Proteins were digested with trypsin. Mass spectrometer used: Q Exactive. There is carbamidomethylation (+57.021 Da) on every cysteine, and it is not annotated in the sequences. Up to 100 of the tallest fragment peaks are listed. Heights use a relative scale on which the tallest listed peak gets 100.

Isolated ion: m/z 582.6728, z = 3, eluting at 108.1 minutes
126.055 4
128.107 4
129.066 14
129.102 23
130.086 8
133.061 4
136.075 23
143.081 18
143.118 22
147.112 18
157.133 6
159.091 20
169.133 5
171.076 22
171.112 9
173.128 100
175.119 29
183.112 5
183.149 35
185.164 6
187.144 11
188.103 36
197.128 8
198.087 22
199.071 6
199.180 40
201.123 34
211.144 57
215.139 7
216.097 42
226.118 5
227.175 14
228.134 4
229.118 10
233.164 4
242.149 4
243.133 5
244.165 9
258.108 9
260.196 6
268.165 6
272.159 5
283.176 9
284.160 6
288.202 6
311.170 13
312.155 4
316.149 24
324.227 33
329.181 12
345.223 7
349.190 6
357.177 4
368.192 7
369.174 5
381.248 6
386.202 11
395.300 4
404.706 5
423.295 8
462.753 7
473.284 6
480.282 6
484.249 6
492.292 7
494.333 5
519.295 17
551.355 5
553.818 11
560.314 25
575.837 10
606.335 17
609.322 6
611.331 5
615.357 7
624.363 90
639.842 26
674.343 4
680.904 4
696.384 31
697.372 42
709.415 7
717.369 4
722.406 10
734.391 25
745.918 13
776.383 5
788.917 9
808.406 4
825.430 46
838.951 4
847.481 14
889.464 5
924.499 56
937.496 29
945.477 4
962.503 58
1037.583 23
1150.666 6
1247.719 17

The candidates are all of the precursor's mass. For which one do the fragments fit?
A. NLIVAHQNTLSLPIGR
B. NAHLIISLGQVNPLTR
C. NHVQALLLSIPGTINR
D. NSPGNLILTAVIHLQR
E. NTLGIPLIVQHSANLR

Selected: E, NTLGIPLIVQHSANLR.

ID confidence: almost certain
Ion assignments:
mz,ion
175.12,y1
288.20,y2
473.28,y4
560.31,y5
697.37,y6
349.19,y6^2
825.43,y7
924.50,y8
462.75,y8^2
1037.58,y9
519.30,y9^2
1150.67,y10
575.84,y10^2
1247.72,y11
624.36,y11^2
680.90,y12^2
216.10,b2
329.18,b3
386.20,b4
808.41,y7-17
404.71,y7-17^2
615.36,y11-18^2
198.09,b2-18
199.07,b2-17
311.17,b3-18
312.16,b3-17
368.19,b4-18
369.17,b4-17
188.10,a2
268.17,internal-GIP
272.16,internal-TLG
324.23,internal-IPL
381.25,internal-LGIP
423.30,internal-PLIV
551.36,internal-PLIVQ